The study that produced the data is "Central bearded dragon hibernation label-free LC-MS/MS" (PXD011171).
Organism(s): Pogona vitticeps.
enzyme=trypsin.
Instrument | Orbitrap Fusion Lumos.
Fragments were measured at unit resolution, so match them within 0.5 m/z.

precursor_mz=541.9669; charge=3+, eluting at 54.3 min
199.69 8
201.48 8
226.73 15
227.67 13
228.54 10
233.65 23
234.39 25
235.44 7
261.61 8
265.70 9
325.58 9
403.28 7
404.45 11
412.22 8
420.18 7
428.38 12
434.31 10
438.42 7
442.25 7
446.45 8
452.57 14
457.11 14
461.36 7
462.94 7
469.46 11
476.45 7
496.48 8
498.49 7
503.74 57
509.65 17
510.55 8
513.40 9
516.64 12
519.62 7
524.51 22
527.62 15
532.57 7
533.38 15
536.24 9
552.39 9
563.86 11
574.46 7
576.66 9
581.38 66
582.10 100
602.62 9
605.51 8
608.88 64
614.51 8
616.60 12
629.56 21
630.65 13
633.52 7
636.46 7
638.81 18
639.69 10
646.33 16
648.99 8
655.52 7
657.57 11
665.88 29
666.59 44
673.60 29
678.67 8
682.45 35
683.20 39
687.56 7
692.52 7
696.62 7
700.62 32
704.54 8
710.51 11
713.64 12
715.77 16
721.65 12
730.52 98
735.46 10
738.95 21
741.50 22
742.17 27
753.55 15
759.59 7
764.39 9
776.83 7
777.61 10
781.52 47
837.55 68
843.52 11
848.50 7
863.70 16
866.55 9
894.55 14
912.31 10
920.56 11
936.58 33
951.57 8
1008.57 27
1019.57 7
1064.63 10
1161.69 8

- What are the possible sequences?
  {"FLSDPQVHAILVER": "confident, 99%"}

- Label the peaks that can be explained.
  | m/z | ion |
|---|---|
| 403.28 | y3 |
| 629.56 | y5 |
| 700.62 | y6 |
| 837.55 | y7 |
| 936.58 | y8 |
| 1064.63 | y9 |
| 1161.69 | y10 |
| 581.38 | y10++ |
| 638.81 | y11++ |
| 682.45 | y12++ |
| 738.95 | y13++ |
| 462.94 | b8++ |
| 602.62 | b11-H2O++ |
| 536.24 | precursor-H2O+++ |

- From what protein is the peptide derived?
  Cytoplasmic dynein 1 heavy chain 1 isoform X2 (DYNC1H1, A0ABM5FBK3), residues 79 to 92.

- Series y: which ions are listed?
  y3, y5, y6, y7, y8, y9, y10, y11, y12 and y13.

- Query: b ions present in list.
  b8.